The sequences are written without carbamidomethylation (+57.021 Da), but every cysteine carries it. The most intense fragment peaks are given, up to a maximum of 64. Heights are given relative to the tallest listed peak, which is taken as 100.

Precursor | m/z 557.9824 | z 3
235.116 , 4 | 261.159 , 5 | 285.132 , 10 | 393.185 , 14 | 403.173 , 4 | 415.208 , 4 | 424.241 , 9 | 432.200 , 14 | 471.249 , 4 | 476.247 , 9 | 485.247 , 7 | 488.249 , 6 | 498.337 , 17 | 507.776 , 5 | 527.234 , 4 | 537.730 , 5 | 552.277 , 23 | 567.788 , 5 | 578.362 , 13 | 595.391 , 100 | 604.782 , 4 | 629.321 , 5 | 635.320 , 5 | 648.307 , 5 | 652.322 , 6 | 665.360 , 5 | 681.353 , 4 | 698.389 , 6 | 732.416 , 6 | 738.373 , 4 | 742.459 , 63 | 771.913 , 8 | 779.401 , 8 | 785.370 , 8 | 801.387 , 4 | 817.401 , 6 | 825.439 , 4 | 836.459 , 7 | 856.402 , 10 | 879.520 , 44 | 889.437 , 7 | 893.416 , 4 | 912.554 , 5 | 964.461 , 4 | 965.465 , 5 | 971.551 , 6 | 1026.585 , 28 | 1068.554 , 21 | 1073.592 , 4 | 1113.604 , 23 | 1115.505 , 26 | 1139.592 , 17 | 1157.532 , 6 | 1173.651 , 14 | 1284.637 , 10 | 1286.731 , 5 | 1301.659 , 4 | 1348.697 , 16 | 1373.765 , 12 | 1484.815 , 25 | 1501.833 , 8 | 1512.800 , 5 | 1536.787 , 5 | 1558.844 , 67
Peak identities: int(LF) (261.16), int(FH) (285.13), int(FFH) (432.20), int(QSLF) (476.25), y(4) (498.34), y(5)-NH3 (578.36), y(5) (595.39), b(6)-NH3 (629.32), y(6) (742.46), y(7) (879.52), y(8) (1026.59), y(9) (1173.65), y(10) (1286.73), y(11) (1373.77), y(12) (1501.83), y(13) (1558.84)
Match: LGQSLFFHFPPLLR
Confidence: very strong, 99%
Formula: C83H122N20O17 | Calculated mass: 1670.9297 Da | Mass error: -2.6 ppm | Explained intensity: 52% | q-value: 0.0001 | From protein: BOS complex subunit NOMO1 (Nomo1, Q6GQT9) | Neutral mass: 1670.925 Da

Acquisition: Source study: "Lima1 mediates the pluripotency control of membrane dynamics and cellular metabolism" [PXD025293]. Derived from Mus musculus. The peptides result from digestion with trypsin. Recorded on timsTOF Pro. Processing: isotope clusters collapsed and converted to charge 1; other peaks left as measured.